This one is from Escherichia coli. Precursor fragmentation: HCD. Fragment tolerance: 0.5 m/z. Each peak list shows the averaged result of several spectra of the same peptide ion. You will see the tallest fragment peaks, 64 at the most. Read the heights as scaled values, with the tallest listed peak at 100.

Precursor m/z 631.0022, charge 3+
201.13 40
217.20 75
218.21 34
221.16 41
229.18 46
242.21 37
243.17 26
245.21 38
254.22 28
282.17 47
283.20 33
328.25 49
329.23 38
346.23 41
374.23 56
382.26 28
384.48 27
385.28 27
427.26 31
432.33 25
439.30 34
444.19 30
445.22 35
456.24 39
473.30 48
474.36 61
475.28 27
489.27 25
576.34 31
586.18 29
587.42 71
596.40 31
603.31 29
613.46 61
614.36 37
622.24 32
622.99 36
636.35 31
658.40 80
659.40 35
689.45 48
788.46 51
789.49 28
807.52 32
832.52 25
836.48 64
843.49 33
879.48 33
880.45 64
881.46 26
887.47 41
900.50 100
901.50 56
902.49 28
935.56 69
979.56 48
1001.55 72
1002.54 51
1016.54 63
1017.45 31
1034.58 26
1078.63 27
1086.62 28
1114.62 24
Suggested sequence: GYIN[+0.9840]SLGALTGGQALQQAK
Match confidence: confident
Not ruled out: none in contention
Monoisotopic mass: 1889.9847 Da; Intensity explained: 32%; Cleavages seen: 11 of 18; Protein: Isocitrate lyase (aceA, P0A9G6); Residues: 64-82; Organism: Escherichia coli; Residues whose order the peaks leave open: G1-Y2, I3-L6, G7-A8, G12-Q13, A18-K19
Interpreted peaks:
y2: 218.21
b2: 221.16
y3-H2O: 328.25
y3: 346.23
y4-H2O: 456.24
y4: 474.36
y4 isotope: 475.28
y5: 587.42
y13++: 622.24
y6: 658.40
y6 isotope: 659.40
y8: 843.49
y9: 900.50
y9 isotope: 901.50
y10: 1001.55
y10 isotope: 1002.54
y11: 1114.62